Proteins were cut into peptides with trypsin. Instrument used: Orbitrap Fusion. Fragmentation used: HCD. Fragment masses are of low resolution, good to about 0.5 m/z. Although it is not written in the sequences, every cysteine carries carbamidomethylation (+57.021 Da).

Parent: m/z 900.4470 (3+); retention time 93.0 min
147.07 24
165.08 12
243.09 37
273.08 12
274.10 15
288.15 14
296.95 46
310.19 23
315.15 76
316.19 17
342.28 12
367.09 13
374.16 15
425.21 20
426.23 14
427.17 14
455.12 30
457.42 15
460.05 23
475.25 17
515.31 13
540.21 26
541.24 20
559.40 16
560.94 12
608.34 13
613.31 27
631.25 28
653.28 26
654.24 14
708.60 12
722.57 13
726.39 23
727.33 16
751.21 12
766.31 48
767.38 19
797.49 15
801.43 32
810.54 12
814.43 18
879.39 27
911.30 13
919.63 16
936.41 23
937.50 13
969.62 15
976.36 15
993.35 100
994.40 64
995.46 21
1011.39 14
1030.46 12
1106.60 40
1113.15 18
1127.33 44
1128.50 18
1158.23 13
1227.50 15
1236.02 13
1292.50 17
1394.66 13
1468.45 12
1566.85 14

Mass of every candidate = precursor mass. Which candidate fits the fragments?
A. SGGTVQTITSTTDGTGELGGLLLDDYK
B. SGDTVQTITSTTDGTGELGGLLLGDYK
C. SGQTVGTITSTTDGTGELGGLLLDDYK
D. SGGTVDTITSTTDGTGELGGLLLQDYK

C, which is SGQTVGTITSTTDGTGELGGLLLDDYK. The counts of b and y ions that match are 13 for A, 5 for B, 15 for C and 7 for D.

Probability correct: 99%
Fragment assignments: 147.07 = y1, 310.19 = y2, 425.21 = y3, 540.21 = y4, 653.28 = y5, 766.31 = y6, 879.39 = y7, 936.41 = y8, 993.35 = y9, 1106.60 = y10, 1292.50 = y12, 273.08 = b3, 374.16 = b4, 631.25 = b7, 797.49 = b17++, 969.62 = y19-H2O++, 455.12 = b5-H2O, 613.31 = b7-H2O, 654.24 = y5 iso1, 767.38 = y6 iso1, 937.50 = y8 iso1, 994.40 = y9 iso1